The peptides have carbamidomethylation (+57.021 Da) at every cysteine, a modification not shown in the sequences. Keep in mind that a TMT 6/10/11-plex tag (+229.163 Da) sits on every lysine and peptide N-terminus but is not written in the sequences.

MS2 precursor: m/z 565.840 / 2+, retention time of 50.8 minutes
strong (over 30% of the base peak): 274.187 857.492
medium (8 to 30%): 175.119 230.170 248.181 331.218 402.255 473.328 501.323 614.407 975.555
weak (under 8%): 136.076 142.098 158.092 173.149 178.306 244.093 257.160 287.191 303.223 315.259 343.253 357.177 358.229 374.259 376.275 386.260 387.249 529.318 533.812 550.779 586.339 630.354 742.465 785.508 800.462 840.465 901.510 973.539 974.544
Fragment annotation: [(158.092, "y1-NH3"), (175.119, "y1"), (230.170, "cleaved tag"), (244.093, "internal QD"), (257.160, "y2-NH3"), (274.187, "y2"), (303.223, "a1"), (331.218, "b1"), (357.177, "internal LQD"), (374.259, "a2"), (402.255, "b2"), (473.328, "a3"), (501.323, "b3"), (614.407, "b4"), (630.354, "y5"), (742.465, "b5"), (800.462, "y7"), (840.465, "b6-NH3"), (857.492, "b6")]
Assignment: TAVLQDVR
Probability: 0.99
Could also be: none
Mods: only the fixed ones; Share of listed intensity explained: 77%; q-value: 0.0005; Observed mass: 1129.665 Da; Peptide ends: one end was not made by the enzyme

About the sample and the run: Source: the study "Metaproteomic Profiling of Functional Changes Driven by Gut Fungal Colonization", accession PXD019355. The sample is from Mus musculus. Recorded for this sample: material: jejunal tissue. Digestion protease: trypsin. MS instrument: Orbitrap Fusion Lumos | fragmentation: HCD.